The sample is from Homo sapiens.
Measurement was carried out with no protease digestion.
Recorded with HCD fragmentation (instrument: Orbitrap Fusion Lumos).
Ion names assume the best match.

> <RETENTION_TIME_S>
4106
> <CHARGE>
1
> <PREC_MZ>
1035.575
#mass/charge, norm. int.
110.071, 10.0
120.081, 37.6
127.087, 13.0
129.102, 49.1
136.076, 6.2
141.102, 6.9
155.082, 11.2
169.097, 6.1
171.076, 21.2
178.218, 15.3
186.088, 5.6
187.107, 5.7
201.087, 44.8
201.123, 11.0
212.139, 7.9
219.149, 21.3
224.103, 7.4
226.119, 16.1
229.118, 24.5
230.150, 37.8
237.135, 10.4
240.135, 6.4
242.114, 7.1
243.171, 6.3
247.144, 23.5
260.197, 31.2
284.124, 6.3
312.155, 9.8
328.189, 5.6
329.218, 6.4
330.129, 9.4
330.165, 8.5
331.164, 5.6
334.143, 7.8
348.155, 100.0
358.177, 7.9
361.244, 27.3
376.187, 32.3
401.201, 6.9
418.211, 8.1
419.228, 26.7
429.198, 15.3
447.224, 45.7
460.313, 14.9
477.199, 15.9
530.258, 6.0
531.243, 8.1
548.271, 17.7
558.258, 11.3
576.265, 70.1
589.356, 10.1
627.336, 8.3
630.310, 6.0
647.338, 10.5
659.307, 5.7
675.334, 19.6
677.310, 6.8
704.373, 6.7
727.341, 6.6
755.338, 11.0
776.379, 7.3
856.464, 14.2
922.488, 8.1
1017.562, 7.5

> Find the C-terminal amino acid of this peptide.
Leucine or isoleucine [L/I].

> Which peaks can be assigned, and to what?
260.197: y2 +KL
361.244: y3 +T
460.313: y4 +V
589.356: y5 +E
201.087: b2 +AE
348.155: b3 +F
447.224: b4 +V
576.265: b5 +E
675.334: b6 +V
776.379: b7 +T
558.258: b5-H2O
419.228: a4
548.271: a5
647.338: a6
1017.562: prec-H2O
201.123: int VT
212.139: int TK-H2O
219.149: int FV-CO
229.118: int VE
230.150: int TK
247.144: int FV
312.155: int EVT-H2O
328.189: int VEV
329.218: int VTK
330.165: int EVT
358.177: int EFV-H2O
376.187: int EFV
120.081: F immonium

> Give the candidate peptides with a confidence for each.
AEFVEVTKL (99%)

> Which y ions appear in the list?
y2, y3, y4 and y5.